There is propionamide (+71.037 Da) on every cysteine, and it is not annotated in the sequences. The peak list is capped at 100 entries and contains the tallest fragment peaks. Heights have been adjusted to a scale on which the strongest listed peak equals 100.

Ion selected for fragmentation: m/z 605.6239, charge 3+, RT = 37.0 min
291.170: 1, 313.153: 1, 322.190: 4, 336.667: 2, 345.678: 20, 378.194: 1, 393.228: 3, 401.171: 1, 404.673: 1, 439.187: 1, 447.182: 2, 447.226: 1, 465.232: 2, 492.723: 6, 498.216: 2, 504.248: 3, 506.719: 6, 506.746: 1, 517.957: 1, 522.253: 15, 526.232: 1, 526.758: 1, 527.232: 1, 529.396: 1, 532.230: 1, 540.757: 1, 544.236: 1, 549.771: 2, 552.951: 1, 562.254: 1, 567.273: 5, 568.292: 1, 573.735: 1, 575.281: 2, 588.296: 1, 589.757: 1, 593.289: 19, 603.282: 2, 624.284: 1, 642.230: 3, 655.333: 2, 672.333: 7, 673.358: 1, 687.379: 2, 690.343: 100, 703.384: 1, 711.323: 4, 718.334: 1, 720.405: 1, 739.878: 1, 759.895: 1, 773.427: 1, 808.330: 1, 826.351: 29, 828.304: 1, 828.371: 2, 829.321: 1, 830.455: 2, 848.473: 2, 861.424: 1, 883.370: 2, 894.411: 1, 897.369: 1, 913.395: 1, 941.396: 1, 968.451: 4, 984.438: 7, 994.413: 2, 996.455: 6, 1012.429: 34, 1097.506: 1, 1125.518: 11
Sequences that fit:
* LAHACGSDWIPAGSSGSK | firm
Matched intensity: 79%; Bonds covered: 13 of 17
Peak identities:
- y3, 291.170
- y4, 378.194
- y5, 465.232
- y6, 522.253
- y7, 593.289
- y8, 690.343
- y8(2+), 345.678
- b3, 322.190
- b4, 393.228
- b5, 567.273
- b6, 624.284
- b7, 711.323
- b8, 826.351
- b9, 1012.429
- b9(2+), 506.719
- b10, 1125.518
- y5-18, 447.226
- y6-18, 504.248
- y7-18, 575.281
- y8-18, 672.333
- y8-18(2+), 336.667
- b8-18, 808.330
- b8-18(2+), 404.673
- b9-18, 994.413
- a9, 984.438
- int(PAGS), 313.153

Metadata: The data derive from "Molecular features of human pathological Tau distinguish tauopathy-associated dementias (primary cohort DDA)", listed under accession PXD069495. The sample was sourced from Homo sapiens. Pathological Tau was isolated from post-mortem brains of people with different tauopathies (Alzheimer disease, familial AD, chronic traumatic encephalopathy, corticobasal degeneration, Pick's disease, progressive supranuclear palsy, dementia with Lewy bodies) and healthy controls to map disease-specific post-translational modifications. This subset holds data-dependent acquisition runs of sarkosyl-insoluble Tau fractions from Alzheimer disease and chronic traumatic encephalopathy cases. Recorded for this sample: material: cerebral cortex; clinical group: Alzheimer disease; extract: sarkosyl-insoluble fraction. Peptides were produced with trypsin as the protease. Instrument: timsTOF Pro.